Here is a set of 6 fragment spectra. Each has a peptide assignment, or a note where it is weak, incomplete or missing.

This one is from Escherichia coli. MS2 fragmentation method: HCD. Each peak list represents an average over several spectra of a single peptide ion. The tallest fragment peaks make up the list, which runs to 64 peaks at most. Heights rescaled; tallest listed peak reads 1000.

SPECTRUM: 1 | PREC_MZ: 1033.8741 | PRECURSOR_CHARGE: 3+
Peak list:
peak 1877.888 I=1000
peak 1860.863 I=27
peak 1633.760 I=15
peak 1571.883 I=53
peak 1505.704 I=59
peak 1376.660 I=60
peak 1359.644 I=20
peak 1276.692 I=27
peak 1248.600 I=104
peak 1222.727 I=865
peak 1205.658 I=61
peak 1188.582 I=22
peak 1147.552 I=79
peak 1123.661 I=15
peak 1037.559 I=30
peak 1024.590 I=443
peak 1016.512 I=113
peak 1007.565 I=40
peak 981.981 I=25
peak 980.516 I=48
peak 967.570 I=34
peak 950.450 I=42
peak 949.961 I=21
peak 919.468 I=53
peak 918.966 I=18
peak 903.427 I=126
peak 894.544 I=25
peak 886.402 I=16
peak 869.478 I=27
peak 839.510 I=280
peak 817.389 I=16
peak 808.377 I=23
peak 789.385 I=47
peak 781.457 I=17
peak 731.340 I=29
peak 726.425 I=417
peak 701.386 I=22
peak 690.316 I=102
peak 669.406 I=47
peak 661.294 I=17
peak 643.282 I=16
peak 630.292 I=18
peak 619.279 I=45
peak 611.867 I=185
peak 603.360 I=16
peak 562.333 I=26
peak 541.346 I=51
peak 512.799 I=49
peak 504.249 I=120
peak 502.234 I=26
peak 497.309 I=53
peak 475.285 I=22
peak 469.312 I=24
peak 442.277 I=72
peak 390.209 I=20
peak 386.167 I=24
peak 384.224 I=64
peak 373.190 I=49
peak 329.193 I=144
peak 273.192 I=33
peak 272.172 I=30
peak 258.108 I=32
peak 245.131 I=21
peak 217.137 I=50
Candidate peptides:
1. KGEMNFDVVIASPDAM[+15.9949]RVVGQLGQVLGPR, probability 50%
2. KGEM[+15.9949]NFDVVIASPDAMRVVGQLGQVLGPR, probability 40%
Organism: Escherichia coli
Marked peaks (first sequence): [(272.172, "y2"), (329.193, "y3"), (384.224, "VVGQ internal"), (442.277, "y4"), (502.234, "b9-17^2"), (512.799, "y10^2"), (541.346, "y5"), (562.333, "y11^2"), (603.360, "y12-17^2"), (611.867, "y12^2"), (669.406, "y6"), (726.425, "y7"), (839.510, "y8"), (967.570, "y9"), (1007.565, "y10-17"), (1024.590, "y10"), (1123.661, "y11"), (1222.727, "y12"), (1860.863, "b17-17"), (1877.888, "b17")]

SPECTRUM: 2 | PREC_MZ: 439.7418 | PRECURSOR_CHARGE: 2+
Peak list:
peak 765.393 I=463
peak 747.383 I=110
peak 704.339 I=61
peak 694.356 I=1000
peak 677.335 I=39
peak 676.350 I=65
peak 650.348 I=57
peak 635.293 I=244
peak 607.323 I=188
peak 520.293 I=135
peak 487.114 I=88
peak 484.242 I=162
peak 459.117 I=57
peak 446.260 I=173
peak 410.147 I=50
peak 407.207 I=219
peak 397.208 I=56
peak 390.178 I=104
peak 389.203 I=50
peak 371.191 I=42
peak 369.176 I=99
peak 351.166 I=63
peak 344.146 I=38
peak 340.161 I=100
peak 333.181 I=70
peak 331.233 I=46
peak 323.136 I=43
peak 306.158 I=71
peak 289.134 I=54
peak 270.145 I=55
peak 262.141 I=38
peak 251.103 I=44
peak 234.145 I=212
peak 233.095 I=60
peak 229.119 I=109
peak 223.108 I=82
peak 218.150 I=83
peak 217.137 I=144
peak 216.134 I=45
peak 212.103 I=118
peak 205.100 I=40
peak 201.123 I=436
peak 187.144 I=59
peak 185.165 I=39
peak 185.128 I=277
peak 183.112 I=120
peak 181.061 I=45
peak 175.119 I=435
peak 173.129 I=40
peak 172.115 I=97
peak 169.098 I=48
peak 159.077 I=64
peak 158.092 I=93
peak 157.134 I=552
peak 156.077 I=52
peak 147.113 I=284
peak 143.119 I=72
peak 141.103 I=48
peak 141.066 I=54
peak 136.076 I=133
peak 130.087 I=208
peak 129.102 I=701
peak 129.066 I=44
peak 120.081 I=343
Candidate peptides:
1. LASSITMR, probability 99%
Modified residues: none
Bonds covered: 7 of 7
Organism: Escherichia coli
Marked peaks: [(141.066, "AS-18 internal"), (157.134, "a2"), (158.092, "y1-17"), (159.077, "AS internal"), (173.129, "SI-28 internal"), (175.119, "y1"), (183.112, "SI-18 internal"), (185.128, "b2"), (201.123, "SI internal"), (205.100, "TM-28 internal"), (233.095, "TM internal"), (289.134, "y2-17"), (306.158, "y2"), (389.203, "y3-18"), (390.178, "y3-17"), (407.207, "y3"), (520.293, "y4"), (607.323, "y5"), (676.350, "y6-18"), (677.335, "y6-17"), (694.356, "y6"), (747.383, "y7-18"), (765.393, "y7")]

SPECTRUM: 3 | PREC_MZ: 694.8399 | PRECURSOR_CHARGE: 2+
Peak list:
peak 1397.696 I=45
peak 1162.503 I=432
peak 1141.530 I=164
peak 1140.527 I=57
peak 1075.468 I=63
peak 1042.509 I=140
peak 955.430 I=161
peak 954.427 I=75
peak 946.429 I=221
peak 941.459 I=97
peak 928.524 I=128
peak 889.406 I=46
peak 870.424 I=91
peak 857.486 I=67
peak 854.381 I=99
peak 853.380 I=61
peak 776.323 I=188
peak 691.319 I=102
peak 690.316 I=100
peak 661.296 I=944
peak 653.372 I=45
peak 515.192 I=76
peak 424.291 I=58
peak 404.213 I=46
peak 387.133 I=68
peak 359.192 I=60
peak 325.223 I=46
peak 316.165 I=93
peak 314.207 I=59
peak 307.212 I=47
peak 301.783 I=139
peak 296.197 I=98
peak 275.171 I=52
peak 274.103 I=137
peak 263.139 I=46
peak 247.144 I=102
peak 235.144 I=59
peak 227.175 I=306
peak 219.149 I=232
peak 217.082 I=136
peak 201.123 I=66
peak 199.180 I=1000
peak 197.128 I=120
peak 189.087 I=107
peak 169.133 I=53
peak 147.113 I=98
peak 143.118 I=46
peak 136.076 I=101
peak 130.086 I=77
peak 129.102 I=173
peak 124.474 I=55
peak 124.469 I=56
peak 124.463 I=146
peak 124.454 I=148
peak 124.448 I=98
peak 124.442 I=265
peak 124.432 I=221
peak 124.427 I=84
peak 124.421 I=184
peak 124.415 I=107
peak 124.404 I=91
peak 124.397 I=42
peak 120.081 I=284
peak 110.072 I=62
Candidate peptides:
1. LISEGIDPC[+57.0215]EQK, probability 99%
Modified residues: carbamidomethylation on C9
Bonds covered: 9 of 11
Marked peaks: [(129.102, "y1-18"), (130.086, "y1-17"), (147.113, "y1"), (189.087, "SE-28 internal"), (199.180, "a2"), (201.123, "IS internal"), (217.082, "SE internal"), (227.175, "b2"), (274.103, "SEG internal"), (275.171, "y2"), (296.197, "b3-18"), (314.207, "b3"), (387.133, "PC[+57.0215]E internal"), (404.213, "y3"), (515.192, "PC[+57.0215]EQ internal"), (661.296, "y5"), (776.323, "y6"), (889.406, "y7"), (946.429, "y8"), (1075.468, "y9"), (1162.503, "y10")]

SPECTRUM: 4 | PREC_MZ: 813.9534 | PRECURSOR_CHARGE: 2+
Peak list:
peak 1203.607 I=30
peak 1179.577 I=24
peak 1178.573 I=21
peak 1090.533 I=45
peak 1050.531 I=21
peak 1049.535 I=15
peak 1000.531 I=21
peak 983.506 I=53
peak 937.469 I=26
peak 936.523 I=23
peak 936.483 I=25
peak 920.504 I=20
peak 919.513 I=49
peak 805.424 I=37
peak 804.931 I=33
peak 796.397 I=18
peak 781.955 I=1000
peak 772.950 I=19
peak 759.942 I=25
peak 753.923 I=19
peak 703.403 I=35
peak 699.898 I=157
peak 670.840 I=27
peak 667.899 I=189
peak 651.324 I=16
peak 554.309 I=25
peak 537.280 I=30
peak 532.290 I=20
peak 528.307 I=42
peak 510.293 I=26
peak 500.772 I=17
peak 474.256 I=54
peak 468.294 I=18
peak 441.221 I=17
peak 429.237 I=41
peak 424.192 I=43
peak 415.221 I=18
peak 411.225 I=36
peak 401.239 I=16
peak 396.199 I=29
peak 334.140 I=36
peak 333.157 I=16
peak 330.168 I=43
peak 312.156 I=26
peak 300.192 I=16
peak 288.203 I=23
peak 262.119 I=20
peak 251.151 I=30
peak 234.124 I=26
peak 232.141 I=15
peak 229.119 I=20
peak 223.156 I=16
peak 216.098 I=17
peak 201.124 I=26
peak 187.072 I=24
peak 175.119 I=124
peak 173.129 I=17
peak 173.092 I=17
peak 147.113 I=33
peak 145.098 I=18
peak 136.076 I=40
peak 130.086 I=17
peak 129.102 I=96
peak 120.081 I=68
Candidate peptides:
1. LDTVVVPTNRPM[+15.9949]IR, probability 99%
Modified residues: oxidation on M12
Bonds covered: 8 of 13
Organism: Escherichia coli
Marked peaks: [(175.119, "y1"), (201.124, "a2"), (229.119, "b2"), (288.203, "y2"), (300.192, "TVV internal"), (312.156, "b3-18"), (330.168, "b3"), (401.239, "a4"), (411.225, "b4-18"), (415.221, "DTVV internal"), (429.237, "b4"), (468.294, "y4-64"), (500.772, "y8^2"), (510.293, "b5-18"), (528.307, "b5"), (532.290, "y4"), (667.899, "y12-64^2"), (699.898, "y12^2"), (781.955, "precursor-64^2"), (983.506, "y8-17"), (1000.531, "y8")]

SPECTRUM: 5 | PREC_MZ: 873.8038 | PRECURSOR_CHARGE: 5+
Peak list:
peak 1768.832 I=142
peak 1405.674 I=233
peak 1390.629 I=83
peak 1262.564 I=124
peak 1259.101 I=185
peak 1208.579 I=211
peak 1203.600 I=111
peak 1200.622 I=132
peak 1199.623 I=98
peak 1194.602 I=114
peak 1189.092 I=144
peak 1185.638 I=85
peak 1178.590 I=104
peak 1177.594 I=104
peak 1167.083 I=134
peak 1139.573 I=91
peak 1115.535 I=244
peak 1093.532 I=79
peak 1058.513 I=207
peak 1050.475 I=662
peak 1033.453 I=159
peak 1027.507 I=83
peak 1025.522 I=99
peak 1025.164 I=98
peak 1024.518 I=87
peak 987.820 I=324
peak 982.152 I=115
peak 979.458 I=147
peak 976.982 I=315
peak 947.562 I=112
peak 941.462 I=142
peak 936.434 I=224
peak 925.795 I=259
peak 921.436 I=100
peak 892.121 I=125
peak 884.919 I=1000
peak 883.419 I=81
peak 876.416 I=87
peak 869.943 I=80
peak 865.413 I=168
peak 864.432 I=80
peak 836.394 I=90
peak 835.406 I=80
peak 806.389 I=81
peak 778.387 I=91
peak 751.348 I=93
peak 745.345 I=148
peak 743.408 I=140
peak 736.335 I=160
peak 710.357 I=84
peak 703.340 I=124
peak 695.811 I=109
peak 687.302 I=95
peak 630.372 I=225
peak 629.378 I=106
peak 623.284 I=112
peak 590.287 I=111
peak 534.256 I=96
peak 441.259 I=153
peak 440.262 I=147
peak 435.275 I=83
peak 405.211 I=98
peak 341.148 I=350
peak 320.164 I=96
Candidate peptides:
1. KMYAEQGGANPDQVLN[+0.9840]MTWNYAIPHEPKSEEVAMESNGK, probability 98%
Modified residues: deamidation on N16
Bonds covered: 21 of 38
Marked peaks: [(341.148, "PDQ internal"), (405.211, "y4"), (534.256, "y5"), (590.287, "y16^3"), (623.284, "b5"), (687.302, "b13-17^2"), (695.811, "b13^2"), (703.340, "y13^2"), (736.335, "y7"), (745.345, "b14^2"), (751.348, "b6"), (835.406, "y8"), (836.394, "y15^2"), (876.416, "y16-17^2"), (883.419, "y23^3"), (884.919, "y16^2"), (936.434, "b9"), (941.462, "y17^2"), (976.982, "y18^2"), (1033.453, "b10-17"), (1050.475, "b10"), (1058.513, "y19^2"), (1115.535, "y20^2"), (1208.579, "y21^2"), (1259.101, "y22^2"), (1262.564, "b12"), (1390.629, "b13"), (1405.674, "y13"), (1768.832, "y16")]

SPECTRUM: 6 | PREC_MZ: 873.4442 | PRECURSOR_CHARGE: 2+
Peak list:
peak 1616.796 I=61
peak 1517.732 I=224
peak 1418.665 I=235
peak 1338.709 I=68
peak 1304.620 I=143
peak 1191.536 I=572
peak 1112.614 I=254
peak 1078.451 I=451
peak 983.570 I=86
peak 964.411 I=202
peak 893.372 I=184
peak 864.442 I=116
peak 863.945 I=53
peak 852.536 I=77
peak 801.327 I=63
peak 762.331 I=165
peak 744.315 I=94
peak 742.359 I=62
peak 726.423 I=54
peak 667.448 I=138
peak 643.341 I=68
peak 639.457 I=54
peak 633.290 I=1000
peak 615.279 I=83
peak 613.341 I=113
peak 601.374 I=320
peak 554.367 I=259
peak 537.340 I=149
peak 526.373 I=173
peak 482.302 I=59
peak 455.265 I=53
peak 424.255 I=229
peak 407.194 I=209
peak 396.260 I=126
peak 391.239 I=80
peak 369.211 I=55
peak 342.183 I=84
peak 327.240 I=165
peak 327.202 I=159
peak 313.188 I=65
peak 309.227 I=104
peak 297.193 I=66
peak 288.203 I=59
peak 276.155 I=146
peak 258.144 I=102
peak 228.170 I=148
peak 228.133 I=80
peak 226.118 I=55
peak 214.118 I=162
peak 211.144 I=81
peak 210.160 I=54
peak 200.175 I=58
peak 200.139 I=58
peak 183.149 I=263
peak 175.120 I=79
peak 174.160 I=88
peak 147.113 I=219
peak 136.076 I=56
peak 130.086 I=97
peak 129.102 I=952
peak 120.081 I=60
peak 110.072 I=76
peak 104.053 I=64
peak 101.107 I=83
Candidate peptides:
1. KVVN[+0.9840]IINAMEPEMEK, probability 55%
2. KVVNIIN[+0.9840]AMEPEMEK, probability 40%
Organism: Escherichia coli
Marked peaks (first sequence): [(101.107, "a1"), (104.053, "imm M"), (129.102, "y1-18"), (130.086, "y1-17"), (147.113, "y1"), (200.139, "IN-28 internal"), (200.175, "a2"), (210.160, "b2-18"), (211.144, "b2-17"), (228.133, "IN internal"), (228.170, "b2"), (258.144, "y2-18"), (276.155, "y2"), (309.227, "b3-18"), (327.240, "b3"), (407.194, "y3"), (424.255, "b4-18"), (537.340, "b5-18"), (615.279, "y5-18"), (633.290, "y5"), (744.315, "y6-18"), (762.331, "y6"), (864.442, "precursor-18^2"), (893.372, "y7"), (964.411, "y8"), (1078.451, "y9"), (1191.536, "y10"), (1304.620, "y11")]